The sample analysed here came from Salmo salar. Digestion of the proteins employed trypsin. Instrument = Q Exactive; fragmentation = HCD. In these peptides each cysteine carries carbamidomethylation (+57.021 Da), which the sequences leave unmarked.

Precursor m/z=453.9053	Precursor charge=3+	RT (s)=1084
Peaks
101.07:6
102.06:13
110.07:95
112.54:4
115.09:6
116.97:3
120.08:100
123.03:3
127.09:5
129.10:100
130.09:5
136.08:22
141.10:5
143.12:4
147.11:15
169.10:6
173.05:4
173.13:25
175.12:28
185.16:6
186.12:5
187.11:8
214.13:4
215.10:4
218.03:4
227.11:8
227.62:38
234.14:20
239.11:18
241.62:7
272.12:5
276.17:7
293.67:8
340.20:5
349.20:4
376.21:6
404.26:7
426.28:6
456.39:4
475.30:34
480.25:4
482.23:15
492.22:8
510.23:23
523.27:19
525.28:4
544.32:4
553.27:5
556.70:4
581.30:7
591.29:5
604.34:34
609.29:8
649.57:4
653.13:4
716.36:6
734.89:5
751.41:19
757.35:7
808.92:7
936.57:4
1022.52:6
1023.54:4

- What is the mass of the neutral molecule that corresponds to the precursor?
  1358.694 Da, calculated as (m/z − 1.00728) × 3.

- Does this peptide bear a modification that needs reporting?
  No, there is none to report.

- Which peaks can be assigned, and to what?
  Imm-E (102.06) | Imm-H (110.07) | Imm-F (120.08) | GD internal (173.05) | y1 (175.12) | DV-CO internal (187.11) | DV internal (215.10) | b2 (239.11) | VGD internal (272.12) | y2 (276.17) | y5-H2O²⁺ (293.67) | y6²⁺ (376.21) | y3 (404.26) | y4 (475.30) | b5-H2O (492.22) | b5 (510.23) | a6 (581.30) | b6-H2O (591.29) | y5 (604.34) | b6 (609.29) | y6 (751.41) | y9 (1022.52)

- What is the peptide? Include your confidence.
    HTVGDVFEAKTR (0.99)

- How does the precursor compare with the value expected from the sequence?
  Theory gives m/z 453.9054; the error is then -0.1 ppm.